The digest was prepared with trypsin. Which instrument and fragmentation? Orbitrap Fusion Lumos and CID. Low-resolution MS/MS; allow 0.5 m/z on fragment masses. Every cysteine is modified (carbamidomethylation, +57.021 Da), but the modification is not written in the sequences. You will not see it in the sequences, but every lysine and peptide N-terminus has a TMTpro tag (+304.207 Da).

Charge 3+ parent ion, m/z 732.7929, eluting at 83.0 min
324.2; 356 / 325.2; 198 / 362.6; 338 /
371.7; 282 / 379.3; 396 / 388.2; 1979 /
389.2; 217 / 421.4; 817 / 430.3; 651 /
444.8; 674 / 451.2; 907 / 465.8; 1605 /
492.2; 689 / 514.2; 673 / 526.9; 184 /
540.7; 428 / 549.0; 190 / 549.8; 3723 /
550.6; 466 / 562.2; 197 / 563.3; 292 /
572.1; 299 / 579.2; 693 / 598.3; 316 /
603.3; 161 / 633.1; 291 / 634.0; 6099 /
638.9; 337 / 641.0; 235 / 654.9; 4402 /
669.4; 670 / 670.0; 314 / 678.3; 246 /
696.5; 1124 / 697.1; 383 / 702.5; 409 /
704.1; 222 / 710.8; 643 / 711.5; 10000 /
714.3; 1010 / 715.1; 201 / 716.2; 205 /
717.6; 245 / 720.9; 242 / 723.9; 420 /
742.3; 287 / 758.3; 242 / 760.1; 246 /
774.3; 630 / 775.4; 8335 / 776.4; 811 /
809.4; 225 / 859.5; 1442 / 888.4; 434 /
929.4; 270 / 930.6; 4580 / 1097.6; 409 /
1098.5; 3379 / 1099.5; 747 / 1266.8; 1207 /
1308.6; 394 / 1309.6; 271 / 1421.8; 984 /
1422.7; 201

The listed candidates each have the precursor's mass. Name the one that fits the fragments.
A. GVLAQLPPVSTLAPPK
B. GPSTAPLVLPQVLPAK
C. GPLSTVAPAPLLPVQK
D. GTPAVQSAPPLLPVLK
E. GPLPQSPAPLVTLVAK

C
Matched b and y ion counts: 7 for A, 3 for B, 19 for C, 4 for D and 4 for E.

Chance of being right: 0.99
Labelled peaks: 388.2 -> y4++, 444.8 -> y5++, 451.2 -> y1, 465.8 -> b7++, 514.2 -> b8++, 549.8 -> b9++, 572.1 -> b3, 579.2 -> y2, 598.3 -> b10++, 634.0 -> y9++, 654.9 -> b11++, 669.4 -> y10++, 678.3 -> y3, 702.5 -> b12-H2O++, 711.5 -> b12++, 742.3 -> b5-H2O, 758.3 -> y4-NH3, 775.4 -> y4, 776.4 -> y4 M+1, 809.4 -> b14++, 859.5 -> b6, 888.4 -> y5, 930.6 -> b7, 1098.5 -> y7 or b9, 1266.8 -> y9, 1308.6 -> b11, 1309.6 -> b11 M+1, 1421.8 -> b12, 1422.7 -> b12 M+1